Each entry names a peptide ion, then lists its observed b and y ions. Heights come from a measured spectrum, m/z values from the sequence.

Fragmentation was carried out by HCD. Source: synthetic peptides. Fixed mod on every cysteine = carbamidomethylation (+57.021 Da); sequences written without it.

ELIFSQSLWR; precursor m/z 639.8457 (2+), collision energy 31
Mz:175.119, relInt:10, ann:y(1)
Mz:243.134, relInt:52, ann:b(2)
Mz:356.218, relInt:8, ann:b(3)
Mz:361.198, relInt:9, ann:y(2)
Mz:462.240, relInt:3, ann:y(7)++
Mz:474.282, relInt:6, ann:y(3)
Mz:518.782, relInt:2, ann:y(8)++
Mz:561.314, relInt:19, ann:y(4)
Mz:689.373, relInt:16, ann:y(5)
Mz:776.405, relInt:66, ann:y(6)
Mz:923.473, relInt:100, ann:y(7)
Mz:1036.557, relInt:42, ann:y(8)

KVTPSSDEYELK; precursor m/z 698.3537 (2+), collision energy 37
Mz:147.113, relInt:40, ann:y(1)
Mz:228.171, relInt:24, ann:b(2)
Mz:260.197, relInt:48, ann:y(2)
Mz:329.218, relInt:34, ann:b(3)
Mz:389.239, relInt:12, ann:y(3)
Mz:534.248, relInt:22, ann:y(9)++
Mz:552.303, relInt:30, ann:y(4)
Mz:584.772, relInt:6, ann:y(10)++
Mz:681.345, relInt:24, ann:y(5)
Mz:715.362, relInt:4, ann:b(7)
Mz:796.372, relInt:12, ann:y(6)
Mz:844.405, relInt:14, ann:b(8)
Mz:883.404, relInt:22, ann:y(7)
Mz:970.436, relInt:32, ann:y(8)
Mz:1007.468, relInt:8, ann:b(9)
Mz:1067.489, relInt:100, ann:y(9)
Mz:1136.511, relInt:10, ann:b(10)
Mz:1168.537, relInt:44, ann:y(10)
Mz:1249.595, relInt:2, ann:b(11)
Mz:1267.605, relInt:12, ann:y(11)

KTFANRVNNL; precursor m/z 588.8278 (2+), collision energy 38
Mz:132.102, relInt:1, ann:y(1)
Mz:230.150, relInt:7, ann:b(2)
Mz:246.145, relInt:3, ann:y(2)
Mz:360.188, relInt:3, ann:y(3)
Mz:615.357, relInt:4, ann:y(5)
Mz:718.399, relInt:4, ann:b(6)
Mz:729.400, relInt:19, ann:y(6)
Mz:800.437, relInt:44, ann:y(7)
Mz:931.511, relInt:5, ann:b(8)
Mz:947.506, relInt:100, ann:y(8)
Mz:1048.553, relInt:97, ann:y(9)

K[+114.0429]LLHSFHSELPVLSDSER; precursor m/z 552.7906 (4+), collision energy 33
Mz:175.119, relInt:12, ann:y(1)
Mz:304.162, relInt:2, ann:y(2)
Mz:353.672, relInt:2, ann:y(6)++
Mz:356.229, relInt:4, ann:b(2)
Mz:391.194, relInt:33, ann:y(3)
Mz:398.540, relInt:3, ann:b(9)+++
Mz:436.235, relInt:6, ann:b(10)+++
Mz:469.313, relInt:4, ann:b(3)
Mz:489.269, relInt:9, ann:b(7)++
Mz:506.221, relInt:24, ann:y(4)
Mz:532.785, relInt:9, ann:b(8)++
Mz:593.253, relInt:100, ann:y(5)
Mz:597.307, relInt:55, ann:b(9)++
Mz:606.372, relInt:3, ann:b(4)
Mz:653.849, relInt:88, ann:b(10)++
Mz:702.375, relInt:25, ann:b(11)++
Mz:706.337, relInt:53, ann:y(6)
Mz:751.909, relInt:19, ann:b(12)++
Mz:805.405, relInt:7, ann:y(7)
Mz:840.473, relInt:3, ann:b(6)
Mz:902.458, relInt:4, ann:y(8)
Mz:977.532, relInt:3, ann:b(7)
Mz:1193.606, relInt:3, ann:b(9)
Mz:1306.690, relInt:7, ann:b(10)